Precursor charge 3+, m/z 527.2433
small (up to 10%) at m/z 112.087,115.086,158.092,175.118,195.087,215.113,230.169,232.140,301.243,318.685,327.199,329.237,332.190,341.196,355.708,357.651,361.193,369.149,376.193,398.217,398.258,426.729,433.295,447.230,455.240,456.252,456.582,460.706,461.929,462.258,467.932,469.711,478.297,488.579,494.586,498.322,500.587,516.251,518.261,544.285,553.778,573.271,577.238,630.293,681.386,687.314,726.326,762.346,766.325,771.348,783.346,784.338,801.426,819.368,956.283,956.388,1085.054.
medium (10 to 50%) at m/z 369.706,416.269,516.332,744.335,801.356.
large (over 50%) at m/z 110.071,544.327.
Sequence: [TMT6plex]-VSQHGGGGGS[Phospho]AGSGR - confident
Mods: a TMT 6/10/11-plex tag on the N-terminus and phosphorylation on S10
Molecular formula: C56[13C]4H100N22[15N]O25P
Backbone bonds with an ion: 12 of 14
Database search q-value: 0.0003
From protein: Uncharacterized protein (CHLRE_15g636600v5, A0A2K3CWI5)
Protein positions: 559-573
Species: Chlamydomonas reinhardtii
Order taken from the database: G9-S10, G12-S13
Fragment assignments:
mz,ion
175.12,y1+
232.14,y2+
376.19,y4+
447.23,y5+
329.24,b1+
416.27,b2+
544.33,b3+
681.39,b4+
341.20,b4++
369.71,b5++
398.22,b6++
426.73,b7++
455.24,b8++
158.09,y1-NH3+
215.11,y2-NH3+
516.25,y6-H3PO4+
573.27,y7-H3PO4+
630.29,y8-H3PO4+
687.31,y9-H3PO4+
744.34,y10-H3PO4+
801.36,y11-H3PO4+
469.71,y12-H3PO4++
398.26,b2-H2O+
332.19,b4-H2O++
361.19,b5-NH3++
518.26,b10-H3PO4++
553.78,b11-H3PO4++
301.24,a1+
516.33,a3+
494.59,precursor-H3PO4+++
195.09,internal HG
110.07,Imm-H
112.09,Imm-R-NH3
230.17,intact tag

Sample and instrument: In terms of species, the sample is from Chlamydomonas reinhardtii. The proteins underwent trypsin digestion. The peptide ions were fragmented by HCD.